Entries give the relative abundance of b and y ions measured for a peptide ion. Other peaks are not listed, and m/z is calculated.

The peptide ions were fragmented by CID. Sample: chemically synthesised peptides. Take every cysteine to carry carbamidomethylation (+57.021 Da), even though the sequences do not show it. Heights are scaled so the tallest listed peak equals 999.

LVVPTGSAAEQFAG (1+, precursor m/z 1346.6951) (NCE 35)
725.419   40 (b8), 780.352   10 (y8), 796.456   60 (b9),
837.374   50 (y9), 925.499   120 (b10), 1035.474   999 (y11),
1053.557   240 (b11), 1134.543   310 (y12), 1200.626   559 (b12),
1271.663   599 (b13)

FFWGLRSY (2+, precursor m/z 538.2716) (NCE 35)
182.081   80 (y1), 269.113   60 (y2), 295.144   340 (b2),
391.203   210 (y6^2), 404.219   20 (b6^2), 425.214   150 (y3),
447.735   170 (b7^2), 464.737   30 (y7^2), 481.223   160 (b3),
595.320   370 (y5), 651.329   40 (b5), 781.399   999 (y6),
807.430   110 (b6), 894.462   150 (b7), 928.468   20 (y7)

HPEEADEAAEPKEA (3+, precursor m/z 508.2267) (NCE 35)
219.098   40 (y2), 222.626   40 (y4^2), 287.148   20 (y5^2),
322.666   110 (y6^2), 347.193   20 (y3), 364.162   20 (b3),
404.659   30 (b7^2), 422.706   40 (y8^2), 440.178   500 (b8^2),
444.245   989 (y4), 475.696   799 (b9^2), 480.219   40 (y9^2),
540.217   979 (b10^2), 564.241   30 (b5), 573.288   350 (y5),
588.744   20 (b11^2), 644.325   240 (y6), 652.791   180 (b12^2),
717.313   999 (b13^2), 879.348   130 (b8), 950.385   50 (b9),
1079.428   30 (b10)

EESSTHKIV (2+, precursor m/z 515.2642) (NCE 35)
231.170   69 (y2), 359.265   103 (y3), 386.222   138 (y7^2),
400.183   69 (b7^2), 450.743   138 (y8^2), 456.725   999 (b8^2),
496.324   103 (y4), 684.404   34 (y6), 771.436   103 (y7),
799.358   448 (b7)

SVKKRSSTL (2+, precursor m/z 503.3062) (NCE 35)
187.108   50 (b2), 233.150   50 (y2), 315.203   20 (b3),
387.235   60 (b7^2), 407.214   60 (y4), 410.256   999 (y7^2),
437.759   230 (b8^2), 443.298   30 (b4), 459.790   140 (y8^2),
563.315   230 (y5), 599.399   70 (b5), 686.431   10 (b6),
691.410   639 (y6), 773.463   60 (b7), 819.505   270 (y7)

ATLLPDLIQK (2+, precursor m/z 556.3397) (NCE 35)
173.092   10 (b2), 286.176   120 (b3), 357.213   40 (y6^2),
399.260   350 (b4), 413.755   20 (y7^2), 470.297   60 (y8^2),
501.340   10 (y4), 713.419   999 (y6), 826.503   140 (y7),
837.508   10 (b8), 939.587   70 (y8), 965.567   30 (b9)

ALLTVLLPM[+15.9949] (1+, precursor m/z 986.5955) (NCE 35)
376.190   35 (y3), 489.274   23 (y4), 498.329   35 (b5),
611.413   279 (b6), 724.497   999 (b7), 802.474   23 (y7),
821.549   163 (b8)